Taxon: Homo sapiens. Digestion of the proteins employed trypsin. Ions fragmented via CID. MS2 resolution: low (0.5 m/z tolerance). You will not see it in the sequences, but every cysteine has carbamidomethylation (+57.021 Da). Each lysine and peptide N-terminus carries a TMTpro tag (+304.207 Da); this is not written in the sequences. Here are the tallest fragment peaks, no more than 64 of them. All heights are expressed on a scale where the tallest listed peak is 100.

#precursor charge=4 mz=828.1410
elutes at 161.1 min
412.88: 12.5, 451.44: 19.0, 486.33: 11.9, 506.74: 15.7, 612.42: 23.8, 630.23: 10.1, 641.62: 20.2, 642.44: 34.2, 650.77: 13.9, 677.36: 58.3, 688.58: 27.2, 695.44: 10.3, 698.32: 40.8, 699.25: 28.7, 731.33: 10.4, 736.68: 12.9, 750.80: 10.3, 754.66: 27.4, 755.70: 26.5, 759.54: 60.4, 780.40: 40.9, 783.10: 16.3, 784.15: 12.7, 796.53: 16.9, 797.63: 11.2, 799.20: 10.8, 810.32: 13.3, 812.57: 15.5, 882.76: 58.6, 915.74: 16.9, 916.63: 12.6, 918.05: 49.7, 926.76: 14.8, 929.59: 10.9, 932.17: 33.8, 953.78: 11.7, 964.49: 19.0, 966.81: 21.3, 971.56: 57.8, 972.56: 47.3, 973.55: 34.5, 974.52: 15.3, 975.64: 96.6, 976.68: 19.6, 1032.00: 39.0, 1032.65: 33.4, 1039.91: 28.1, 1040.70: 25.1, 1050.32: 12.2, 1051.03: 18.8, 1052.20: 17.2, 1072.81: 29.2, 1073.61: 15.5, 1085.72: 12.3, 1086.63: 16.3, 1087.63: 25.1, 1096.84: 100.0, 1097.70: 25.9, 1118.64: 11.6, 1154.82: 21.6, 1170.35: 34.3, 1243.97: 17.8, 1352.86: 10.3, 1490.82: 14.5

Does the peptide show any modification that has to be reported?
Nope.

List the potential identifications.
EQDFFFELDAMDHLQSFIADCDRR
Probability correct: 0.99
Other contenders: none close

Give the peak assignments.
1096.84: y18^2
975.64: y16^2
759.54: y12^2
882.76: y14^2
677.36: b3
971.56: b5
918.05: y15^2
780.40: y19^3
1032.00: y17^2
1170.35: y19^2
688.58: y17^3
612.42: y15^3
1243.97: y20^2
506.74: y12^3
650.77: y16^3
1118.64: b6
1352.86: b20^2

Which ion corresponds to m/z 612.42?
That peak, m/z 612.42, is y15^3: the last 15 residues (AMDHLQSFIADCDRR), charge 3+.